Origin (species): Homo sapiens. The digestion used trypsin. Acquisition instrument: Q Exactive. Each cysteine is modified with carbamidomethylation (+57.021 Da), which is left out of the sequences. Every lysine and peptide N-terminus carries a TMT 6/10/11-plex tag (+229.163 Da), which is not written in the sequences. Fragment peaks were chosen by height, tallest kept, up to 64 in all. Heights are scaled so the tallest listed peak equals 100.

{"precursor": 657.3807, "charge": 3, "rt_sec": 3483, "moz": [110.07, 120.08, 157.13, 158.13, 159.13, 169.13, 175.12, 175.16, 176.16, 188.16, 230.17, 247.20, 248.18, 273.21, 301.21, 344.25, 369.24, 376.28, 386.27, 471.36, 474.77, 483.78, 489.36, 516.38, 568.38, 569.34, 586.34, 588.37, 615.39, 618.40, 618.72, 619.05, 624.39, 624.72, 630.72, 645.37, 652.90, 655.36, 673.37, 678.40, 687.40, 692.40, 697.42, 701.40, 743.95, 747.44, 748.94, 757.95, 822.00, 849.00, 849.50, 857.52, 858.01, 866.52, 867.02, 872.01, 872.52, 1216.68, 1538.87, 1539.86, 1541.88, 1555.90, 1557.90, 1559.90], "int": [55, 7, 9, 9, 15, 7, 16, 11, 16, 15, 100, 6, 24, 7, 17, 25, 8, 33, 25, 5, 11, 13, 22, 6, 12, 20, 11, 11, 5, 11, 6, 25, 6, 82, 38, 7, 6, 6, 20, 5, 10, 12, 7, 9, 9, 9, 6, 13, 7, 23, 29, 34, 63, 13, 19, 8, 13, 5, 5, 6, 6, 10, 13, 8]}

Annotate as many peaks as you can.
m/z 376.28: y1
m/z 489.36: y2
m/z 618.40: y3
m/z 747.44: y4
m/z 588.37: y6^2+
m/z 652.90: y7^2+
m/z 386.27: b1
m/z 687.40: y8-98^2+
m/z 743.95: y9-98^2+
m/z 568.38: b3-98
m/z 697.42: b4-98
m/z 692.40: b8-98^2+
m/z 748.94: b9-98^2+
m/z 471.36: a2
m/z 624.72: precursor-98^3+
m/z 230.17: tag ion

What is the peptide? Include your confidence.
1. RIS(+79.97)EAKEELK, 0.99

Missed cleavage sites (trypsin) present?
No cut occurred after R1 and K6, so the count is 2.

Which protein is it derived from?
M-phase phosphoprotein 8 (MPHOSPH8, Q99549), residues 202 to 211.

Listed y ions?
y1, y2, y3, y4, y6 and y7.

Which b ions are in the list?
b1.